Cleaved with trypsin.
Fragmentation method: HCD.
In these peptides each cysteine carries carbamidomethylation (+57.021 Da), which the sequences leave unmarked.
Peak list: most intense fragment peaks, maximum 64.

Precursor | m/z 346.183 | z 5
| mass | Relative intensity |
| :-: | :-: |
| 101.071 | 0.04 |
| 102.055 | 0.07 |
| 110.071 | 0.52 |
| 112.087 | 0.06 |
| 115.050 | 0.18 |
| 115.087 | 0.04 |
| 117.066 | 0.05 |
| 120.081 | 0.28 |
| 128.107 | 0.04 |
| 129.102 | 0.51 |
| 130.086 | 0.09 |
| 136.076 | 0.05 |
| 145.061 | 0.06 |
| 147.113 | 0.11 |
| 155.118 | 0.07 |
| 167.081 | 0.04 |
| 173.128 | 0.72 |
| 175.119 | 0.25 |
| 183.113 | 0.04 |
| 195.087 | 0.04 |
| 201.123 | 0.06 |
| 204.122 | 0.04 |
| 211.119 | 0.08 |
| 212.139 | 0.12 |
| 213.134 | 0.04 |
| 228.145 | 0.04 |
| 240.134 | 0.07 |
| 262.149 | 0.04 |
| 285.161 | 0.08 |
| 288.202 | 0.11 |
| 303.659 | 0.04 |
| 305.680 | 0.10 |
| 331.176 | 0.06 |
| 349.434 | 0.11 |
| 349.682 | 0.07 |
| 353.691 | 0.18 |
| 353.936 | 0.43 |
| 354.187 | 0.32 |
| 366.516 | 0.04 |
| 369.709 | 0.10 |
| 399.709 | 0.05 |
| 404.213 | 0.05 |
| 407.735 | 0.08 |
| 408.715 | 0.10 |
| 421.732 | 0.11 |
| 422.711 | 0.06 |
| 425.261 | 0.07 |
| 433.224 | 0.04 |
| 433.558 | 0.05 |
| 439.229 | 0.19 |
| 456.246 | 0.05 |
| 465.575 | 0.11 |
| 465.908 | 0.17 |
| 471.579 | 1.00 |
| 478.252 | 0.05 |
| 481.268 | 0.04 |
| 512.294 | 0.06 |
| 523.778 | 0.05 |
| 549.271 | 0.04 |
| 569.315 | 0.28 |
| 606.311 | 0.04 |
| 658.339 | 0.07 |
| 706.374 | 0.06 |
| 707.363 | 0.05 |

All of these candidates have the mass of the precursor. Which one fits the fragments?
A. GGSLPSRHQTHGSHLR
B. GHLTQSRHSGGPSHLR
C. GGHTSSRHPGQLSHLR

A. The b and y ion matches total 14 for A, 6 for B and 6 for C.

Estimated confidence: 0.99
Interpreted peaks: Imm-Q 101.07 | Imm-H 110.07 | Imm-R-NH3 112.09 | b2 115.05 | y1 175.12 | y3++ 213.13 | y5++ 285.16 | y2 288.20 | y6++ 353.69 | y7++ 404.21 | y3 425.26 | y11+++ 439.23 | y12+++ 471.58 | internal PSRH 478.25 | y4 512.29 | y5 569.32 | y10-NH3++ 606.31 | y11++ 658.34 | y6 706.37